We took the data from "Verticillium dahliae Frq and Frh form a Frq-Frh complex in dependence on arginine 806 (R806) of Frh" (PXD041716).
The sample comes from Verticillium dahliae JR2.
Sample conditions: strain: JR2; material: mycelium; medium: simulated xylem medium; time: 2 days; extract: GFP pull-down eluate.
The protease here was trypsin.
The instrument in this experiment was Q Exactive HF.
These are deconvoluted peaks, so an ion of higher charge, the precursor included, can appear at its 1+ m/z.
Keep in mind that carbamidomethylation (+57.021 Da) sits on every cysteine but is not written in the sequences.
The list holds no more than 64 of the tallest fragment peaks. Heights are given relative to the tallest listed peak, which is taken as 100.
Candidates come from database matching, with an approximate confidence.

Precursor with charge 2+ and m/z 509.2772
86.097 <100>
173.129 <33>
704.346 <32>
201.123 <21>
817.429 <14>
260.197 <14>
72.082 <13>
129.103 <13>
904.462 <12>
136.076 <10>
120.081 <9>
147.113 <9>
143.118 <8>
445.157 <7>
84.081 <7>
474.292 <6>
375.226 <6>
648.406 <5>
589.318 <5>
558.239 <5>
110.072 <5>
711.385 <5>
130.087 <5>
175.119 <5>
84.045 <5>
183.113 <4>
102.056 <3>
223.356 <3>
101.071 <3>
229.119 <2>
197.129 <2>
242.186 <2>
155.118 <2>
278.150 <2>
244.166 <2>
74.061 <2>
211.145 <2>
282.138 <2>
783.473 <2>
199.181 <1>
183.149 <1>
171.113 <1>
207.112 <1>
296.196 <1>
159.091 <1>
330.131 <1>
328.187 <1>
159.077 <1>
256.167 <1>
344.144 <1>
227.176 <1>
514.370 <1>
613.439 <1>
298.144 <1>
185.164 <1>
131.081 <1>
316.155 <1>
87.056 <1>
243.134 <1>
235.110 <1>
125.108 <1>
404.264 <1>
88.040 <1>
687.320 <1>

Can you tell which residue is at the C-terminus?
That is lysine (K).

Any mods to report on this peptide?
Yes, report deamidation on N4.

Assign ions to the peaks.
72.082 = imm V, 84.081 = imm K-NH3, 86.097 = imm L/I, 88.040 = imm D, 129.103 = y1-H2O, 130.087 = y1-NH3, 147.113 = y1, 173.129 = a2, 183.113 = b2-H2O, 201.123 = b2, 229.119 = internal-IN(+0.98), 242.186 = y2-H2O, 260.197 = y2, 296.196 = b3-H2O, 328.187 = internal-VDL, 330.131 = internal-N(+0.98)DV, 344.144 = internal-IN(+0.98)D, 375.226 = y3, 445.157 = internal-N(+0.98)DVD, 474.292 = y4, 589.318 = y5, 687.320 = y6-NH3, 704.346 = y6, 817.429 = y7, 904.462 = y8

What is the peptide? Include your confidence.
1) LSIN(+0.98)DVDLK, probability 99%